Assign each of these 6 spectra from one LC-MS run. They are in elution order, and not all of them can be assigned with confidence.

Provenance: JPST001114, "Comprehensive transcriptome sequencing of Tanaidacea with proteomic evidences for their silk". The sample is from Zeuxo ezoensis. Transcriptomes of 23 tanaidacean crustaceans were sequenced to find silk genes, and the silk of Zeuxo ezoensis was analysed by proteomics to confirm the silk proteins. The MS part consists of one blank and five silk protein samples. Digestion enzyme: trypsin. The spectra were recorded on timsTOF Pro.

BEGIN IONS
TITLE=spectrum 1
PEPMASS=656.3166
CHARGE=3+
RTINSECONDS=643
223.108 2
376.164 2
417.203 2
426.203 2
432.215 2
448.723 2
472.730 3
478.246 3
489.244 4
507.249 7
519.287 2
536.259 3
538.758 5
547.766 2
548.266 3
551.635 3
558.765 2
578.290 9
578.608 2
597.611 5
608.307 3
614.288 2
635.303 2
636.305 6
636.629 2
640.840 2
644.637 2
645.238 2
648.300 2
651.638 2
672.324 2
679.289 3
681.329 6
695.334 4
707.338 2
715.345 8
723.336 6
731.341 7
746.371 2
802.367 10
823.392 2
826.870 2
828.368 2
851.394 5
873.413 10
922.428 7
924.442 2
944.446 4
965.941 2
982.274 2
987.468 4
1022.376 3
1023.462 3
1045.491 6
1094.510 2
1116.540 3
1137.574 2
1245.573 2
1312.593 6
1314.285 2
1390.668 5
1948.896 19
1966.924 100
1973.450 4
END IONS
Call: SRAYSASQATAASHAASSSR (0.75)
Assignments: 417.203 is b8-H2O++, 426.203 is b8++, 472.730 is y10++, 478.246 is b4+, 489.244 is y5-H2O+, 507.249 is y5+, 538.758 is b11-H2O++, 547.766 is b11++, 558.765 is y12++, 578.290 is y6+, 608.307 is a6+, 614.288 is y13-NH3++, 636.305 is b6+, 695.334 is b14++, 715.345 is y7+, 723.336 is b7+, 802.367 is y8+, 826.870 is y17++, 851.394 is b8+, 873.413 is y9+, 922.428 is b9+, 944.446 is y10+, 1023.462 is b10+, 1045.491 is y11+, 1094.510 is b11+, 1116.540 is y12+, 1966.924 is precursor+

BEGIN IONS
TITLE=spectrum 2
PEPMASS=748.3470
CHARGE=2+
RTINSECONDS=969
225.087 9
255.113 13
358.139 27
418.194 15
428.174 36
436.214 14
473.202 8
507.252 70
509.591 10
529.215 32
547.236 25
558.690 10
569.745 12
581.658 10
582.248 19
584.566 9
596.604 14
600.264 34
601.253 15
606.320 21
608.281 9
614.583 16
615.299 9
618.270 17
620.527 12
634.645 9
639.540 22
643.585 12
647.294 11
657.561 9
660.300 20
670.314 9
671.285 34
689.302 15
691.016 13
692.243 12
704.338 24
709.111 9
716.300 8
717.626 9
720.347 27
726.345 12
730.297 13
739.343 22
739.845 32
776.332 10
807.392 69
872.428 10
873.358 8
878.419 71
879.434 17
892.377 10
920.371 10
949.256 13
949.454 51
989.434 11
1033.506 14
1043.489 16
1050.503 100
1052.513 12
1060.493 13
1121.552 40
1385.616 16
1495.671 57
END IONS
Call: SASEATAASNVASSSR (0.99)
Modified residues: none; Cleavages seen: 9 of 15
Assignments: 428.174 is b5-H2O+, 436.214 is y4+, 507.252 is y5+, 529.215 is b6-H2O+, 547.236 is b6+, 600.264 is b7-H2O+, 606.320 is y6+, 618.270 is b7+, 660.300 is y14-H2O++, 689.302 is b8+, 739.343 is precursor-H2O++, 739.845 is precursor-NH3++, 776.332 is b9+, 807.392 is y8+, 873.358 is b10-NH3+, 878.419 is y9+, 949.454 is y10+, 989.434 is b11+, 1033.506 is y11-NH3+, 1050.503 is y11+, 1060.493 is b12+, 1121.552 is y12+

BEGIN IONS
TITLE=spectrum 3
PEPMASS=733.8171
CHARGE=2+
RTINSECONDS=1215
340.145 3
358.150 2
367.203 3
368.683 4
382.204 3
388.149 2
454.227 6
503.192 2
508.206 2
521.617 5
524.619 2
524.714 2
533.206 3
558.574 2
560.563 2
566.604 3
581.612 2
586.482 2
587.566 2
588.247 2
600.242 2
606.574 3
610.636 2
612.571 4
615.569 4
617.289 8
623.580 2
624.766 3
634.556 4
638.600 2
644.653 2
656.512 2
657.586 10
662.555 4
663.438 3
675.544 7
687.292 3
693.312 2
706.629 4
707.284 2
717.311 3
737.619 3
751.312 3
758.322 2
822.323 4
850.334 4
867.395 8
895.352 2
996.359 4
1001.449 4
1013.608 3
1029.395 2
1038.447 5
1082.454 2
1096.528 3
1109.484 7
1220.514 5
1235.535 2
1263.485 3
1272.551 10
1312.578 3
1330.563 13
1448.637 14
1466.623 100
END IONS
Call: HGYAGNSYYSYGK (0.75)
Assignments: 340.145 is b3-H2O+, 358.150 is b3+, 367.203 is y3+, 454.227 is y4+, 600.242 is b6+, 617.289 is y5+, 687.292 is b7+, 850.334 is b8+, 867.395 is y7+, 1038.447 is y9+, 1082.454 is b10-H2O+, 1109.484 is y10+, 1263.485 is b11+, 1272.551 is y11+, 1466.623 is precursor+

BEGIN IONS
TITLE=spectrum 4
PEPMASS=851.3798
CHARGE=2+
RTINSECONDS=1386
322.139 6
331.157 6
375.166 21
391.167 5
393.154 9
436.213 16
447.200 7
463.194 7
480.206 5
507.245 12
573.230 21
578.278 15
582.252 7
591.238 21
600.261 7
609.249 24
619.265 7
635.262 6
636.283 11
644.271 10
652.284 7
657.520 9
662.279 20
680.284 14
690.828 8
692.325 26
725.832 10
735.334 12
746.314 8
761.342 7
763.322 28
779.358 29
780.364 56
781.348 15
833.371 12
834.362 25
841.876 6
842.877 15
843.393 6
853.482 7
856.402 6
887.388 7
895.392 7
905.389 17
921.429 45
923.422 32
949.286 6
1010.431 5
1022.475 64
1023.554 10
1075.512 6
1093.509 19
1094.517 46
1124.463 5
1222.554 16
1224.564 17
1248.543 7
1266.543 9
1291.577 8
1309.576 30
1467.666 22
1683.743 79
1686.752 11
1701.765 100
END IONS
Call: AYSASQ(deam)ATAASNAASSSR (0.99)
Modified residues: deamidation on Q6; Cleavages seen: 12 of 17
Assignments: 322.139 is b3+, 331.157 is int. TAAS, 375.166 is b4-H2O+, 436.213 is y4+, 480.206 is b5+, 507.245 is y5+, 578.278 is y6+, 591.238 is b6-H2O+, 609.249 is b6+, 652.284 is a7+, 662.279 is b7-H2O+, 680.284 is b7+, 690.828 is y15++, 692.325 is y7+, 725.832 is y16-NH3++, 761.342 is y8-H2O+, 763.322 is b8-H2O+, 779.358 is y8+, 781.348 is b8+, 833.371 is y9-NH3+, 834.362 is b9-H2O+, 842.877 is precursor-NH3++, 905.389 is b10-H2O+, 921.429 is y10+, 923.422 is b10+, 1010.431 is b11+, 1022.475 is y11+, 1075.512 is y12-H2O+, 1093.509 is y12+, 1124.463 is b12+, 1222.554 is y13+, 1248.543 is b14-H2O+, 1266.543 is b14+, 1291.577 is y14-H2O+, 1309.576 is y14+, 1467.666 is y16+

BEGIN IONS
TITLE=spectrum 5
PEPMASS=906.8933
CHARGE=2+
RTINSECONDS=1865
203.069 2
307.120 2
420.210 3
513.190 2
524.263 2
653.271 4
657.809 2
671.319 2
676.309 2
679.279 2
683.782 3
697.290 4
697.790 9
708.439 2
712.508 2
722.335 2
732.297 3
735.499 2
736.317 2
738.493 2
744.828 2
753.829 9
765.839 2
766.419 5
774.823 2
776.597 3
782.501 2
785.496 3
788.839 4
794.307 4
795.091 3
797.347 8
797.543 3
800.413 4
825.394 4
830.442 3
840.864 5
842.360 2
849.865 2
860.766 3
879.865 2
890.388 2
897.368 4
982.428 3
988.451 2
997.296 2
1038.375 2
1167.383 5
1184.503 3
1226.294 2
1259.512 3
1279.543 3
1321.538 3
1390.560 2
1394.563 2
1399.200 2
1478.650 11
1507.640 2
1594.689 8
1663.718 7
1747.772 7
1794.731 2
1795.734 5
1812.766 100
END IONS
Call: LLEGEEC(cam)RM(ox)SGDLSSN (0.65)
Assignments: 203.069 is y2-NH3+, 307.120 is y3+, 420.210 is y4+, 524.263 is b5-H2O+, 671.319 is b6+, 679.279 is y7+, 697.290 is b12++, 744.828 is b13-H2O++, 753.829 is b13++, 788.839 is b14-NH3++, 797.347 is b14++, 840.864 is b15++, 982.428 is y9+, 1663.718 is b15-NH3+, 1812.766 is precursor+

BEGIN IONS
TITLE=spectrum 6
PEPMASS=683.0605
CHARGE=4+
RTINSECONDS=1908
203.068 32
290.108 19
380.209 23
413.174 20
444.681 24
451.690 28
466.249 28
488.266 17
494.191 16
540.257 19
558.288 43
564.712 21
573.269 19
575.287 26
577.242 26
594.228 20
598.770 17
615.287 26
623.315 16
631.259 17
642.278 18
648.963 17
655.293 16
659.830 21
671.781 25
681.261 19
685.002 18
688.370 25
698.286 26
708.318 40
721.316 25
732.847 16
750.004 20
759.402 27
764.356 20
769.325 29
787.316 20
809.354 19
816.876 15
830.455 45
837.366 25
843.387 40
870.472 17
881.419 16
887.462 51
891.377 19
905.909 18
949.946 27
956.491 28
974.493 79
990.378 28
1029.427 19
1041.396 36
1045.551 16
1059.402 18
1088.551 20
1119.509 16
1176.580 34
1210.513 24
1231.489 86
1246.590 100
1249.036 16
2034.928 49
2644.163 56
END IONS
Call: SN(deam)GYANSHASSATYAASNSGAALHGYAK (0.85)
Modified residues: deamidation on N2; Cleavages seen: 12 of 27
Assignments: 203.068 is b2+, 380.209 is y7++, 494.191 is b5+, 575.287 is y5+, 615.287 is y13-NH3++, 688.370 is y6+, 698.286 is b14-NH3++, 759.402 is y7+, 769.325 is b16-NH3++, 830.455 is y8+, 887.462 is y9+, 956.491 is y10-H2O+, 974.493 is y10+, 990.378 is b10+, 1059.402 is b11-H2O+, 1088.551 is y11+, 1231.489 is b13-H2O+, 1246.590 is y13+, 2034.928 is y21+